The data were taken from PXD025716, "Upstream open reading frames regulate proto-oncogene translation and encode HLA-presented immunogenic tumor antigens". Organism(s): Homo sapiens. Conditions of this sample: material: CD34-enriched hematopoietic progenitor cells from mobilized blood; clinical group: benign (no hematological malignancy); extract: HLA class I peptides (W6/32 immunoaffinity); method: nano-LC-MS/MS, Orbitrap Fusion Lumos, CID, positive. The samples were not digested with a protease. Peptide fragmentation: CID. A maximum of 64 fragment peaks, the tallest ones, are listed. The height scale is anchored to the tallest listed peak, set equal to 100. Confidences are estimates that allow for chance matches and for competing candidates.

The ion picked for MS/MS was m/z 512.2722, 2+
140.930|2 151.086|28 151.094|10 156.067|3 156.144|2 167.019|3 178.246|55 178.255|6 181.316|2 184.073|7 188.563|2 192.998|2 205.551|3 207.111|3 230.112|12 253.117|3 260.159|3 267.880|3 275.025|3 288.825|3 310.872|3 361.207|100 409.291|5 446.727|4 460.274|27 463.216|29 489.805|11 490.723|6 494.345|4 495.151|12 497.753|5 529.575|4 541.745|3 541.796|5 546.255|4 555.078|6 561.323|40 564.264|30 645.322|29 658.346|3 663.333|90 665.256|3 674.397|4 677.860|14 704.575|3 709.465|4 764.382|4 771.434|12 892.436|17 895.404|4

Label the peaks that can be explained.
260.159 [y2+ +QL], 361.207 [y3+ +T], 460.274 [y4+ +V], 561.323 [y5+ +T], 463.216 [b4+], 564.264 [b5+ +T], 663.333 [b6+ +V], 764.382 [b7+ +T], 892.436 [b8+ +Q], 546.255 [b5-H2O+], 645.322 [b6-H2O+], 207.111 [a2+], 230.112 [int. TQ]

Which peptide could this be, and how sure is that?
SFDLTVTQL (99%)

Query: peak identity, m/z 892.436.
The signal at m/z 892.436 corresponds to b8+, namely the first 8 residues (SFDLTVTQ), charge 1+.

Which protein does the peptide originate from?
Ferroportin (SLC40A1, Q9NP59), residues 471 to 479.

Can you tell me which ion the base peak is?
m/z 361.207 corresponds to y3+, i.e. the last 3 residues (TQL), charge 1+.

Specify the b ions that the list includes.
b4, b5, b6, b7 and b8.